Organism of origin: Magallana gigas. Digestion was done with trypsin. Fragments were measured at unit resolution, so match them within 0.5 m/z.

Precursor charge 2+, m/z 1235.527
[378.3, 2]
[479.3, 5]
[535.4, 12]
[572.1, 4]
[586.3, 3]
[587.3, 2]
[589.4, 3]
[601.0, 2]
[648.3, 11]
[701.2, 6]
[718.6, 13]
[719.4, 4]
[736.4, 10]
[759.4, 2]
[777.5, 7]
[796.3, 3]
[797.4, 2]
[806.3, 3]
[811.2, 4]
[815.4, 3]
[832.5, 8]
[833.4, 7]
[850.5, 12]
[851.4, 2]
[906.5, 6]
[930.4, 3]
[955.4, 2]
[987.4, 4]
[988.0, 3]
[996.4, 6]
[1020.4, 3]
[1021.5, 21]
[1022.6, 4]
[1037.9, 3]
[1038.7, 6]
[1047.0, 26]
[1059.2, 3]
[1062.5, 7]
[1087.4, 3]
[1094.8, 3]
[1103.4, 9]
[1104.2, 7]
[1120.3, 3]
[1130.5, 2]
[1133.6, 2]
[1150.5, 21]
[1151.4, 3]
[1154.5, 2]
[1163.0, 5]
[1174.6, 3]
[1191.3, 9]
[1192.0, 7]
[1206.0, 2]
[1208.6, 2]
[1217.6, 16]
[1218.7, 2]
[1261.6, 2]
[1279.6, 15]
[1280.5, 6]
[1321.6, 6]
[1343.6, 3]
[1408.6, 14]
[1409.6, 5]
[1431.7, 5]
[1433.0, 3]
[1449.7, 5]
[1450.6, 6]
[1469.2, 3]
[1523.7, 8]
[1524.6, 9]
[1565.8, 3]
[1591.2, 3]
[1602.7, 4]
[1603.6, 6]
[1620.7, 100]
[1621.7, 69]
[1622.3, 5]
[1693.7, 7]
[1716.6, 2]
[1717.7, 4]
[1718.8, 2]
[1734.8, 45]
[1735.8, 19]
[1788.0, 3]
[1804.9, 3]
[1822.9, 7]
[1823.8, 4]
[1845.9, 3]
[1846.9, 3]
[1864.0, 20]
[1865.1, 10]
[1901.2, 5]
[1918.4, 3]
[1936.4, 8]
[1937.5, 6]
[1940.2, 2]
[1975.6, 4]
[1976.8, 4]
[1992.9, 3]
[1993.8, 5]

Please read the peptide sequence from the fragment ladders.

The neutral mass of the precursor (m/z 1235.527, 2+) is 2469.039 Da.

Reading from the C-terminal end, the y series starts at water plus a proton (19.018):
y(n) 535.4: +516.4 = a gap, left open
y(n) 648.3: +112.9 = L/I
y(n) 777.5: +129.2 = E
y(n) 906.5: +129.0 = E
y(n) 1021.5: +115.0 = D
y(n) 1150.5: +129.0 = E
y(n) 1279.6: +129.1 = E
y(n) 1408.6: +129.0 = E
y(n) 1523.7: +115.1 = D
y(n) 1620.7: +97.0 = P
y(n) 1734.8: +114.1 = N
y(n) 1864.0: +129.2 = E
Subtracting the last y ion from MH+: 606.0 = a gap, left open

Reading the b ions from the N-terminus, with a proton (1.007) as the start:
b(n) 378.3: +377.3 = a gap, left open
b(n) 479.3: +101.0 = T
b(n) 736.4: +257.1 = a gap that fits A + W, or C(+57.02) + P, or E + K/Q, or R + T (order open)
b(n) 850.5: +114.1 = N
b(n) 1062.5: +212.0 = a gap that fits D + P, or L/I + V (order open)
b(n) 1449.7: +387.2 = a gap, left open
b(n) 1693.7: +244.0 = a gap that fits D + E, or F + P, or L/I + M, or M(+15.99) + P (order open)
b(n) 1822.9: +129.2 = E

Given the precursor mass, the b ion at 479.3 and the y ion at 1864.0 break bonds that are 127.8 apart: K/Q

Result: [gap 377.3]T(K/Q)ENPDEEEDEEL[gap 516.4], incomplete where a mass is shown. Mass does not tell L from I, so L stands for either.

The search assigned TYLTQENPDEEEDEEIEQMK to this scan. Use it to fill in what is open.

TYL accounts for the 377.3 gap (calc. 377.195).
EQMK accounts for the 516.4 gap (calc. 516.237).
Its calculated mass is 2469.038 Da, and the precursor gives 2469.039.

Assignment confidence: 99%
Fragment annotation: 1620.7 y13; 1621.7 y13 iso1; 1734.8 y14; 1047.0 y17(2+); 1150.5 y9; 1021.5 y8; 1864.0 y15; 1735.8 y14 iso1; 1279.6 y10; 1408.6 y11; 850.5 b7; 535.4 y4; 648.3 y5; 736.4 b6; 1865.1 y15 iso1; 1524.6 y12 iso1; 1103.4 y18(2+); 832.5 b7-18; 1523.7 y12; 777.5 y6; 1693.7 b14; 1822.9 b15; 1062.5 b9; 996.4 y16(2+); 906.5 y7; 1603.6 y13-17; 1280.5 y10 iso1; 1431.7 b12-18; 479.3 b4; 1409.6 y11 iso1; 1449.7 b12; 1717.7 y14-17; 1602.7 y13-18; 1022.6 y8 iso1; 1823.8 b15 iso1; 1151.4 y9 iso1; 1174.6 b10-17; 589.4 b5-18; 1845.9 y15-18; 930.4 b8-17; 1718.8 y14-17 iso1; 1133.6 y9-17; 759.4 y6-18; 851.4 b7 iso1; 1261.6 y10-18; 378.3 b3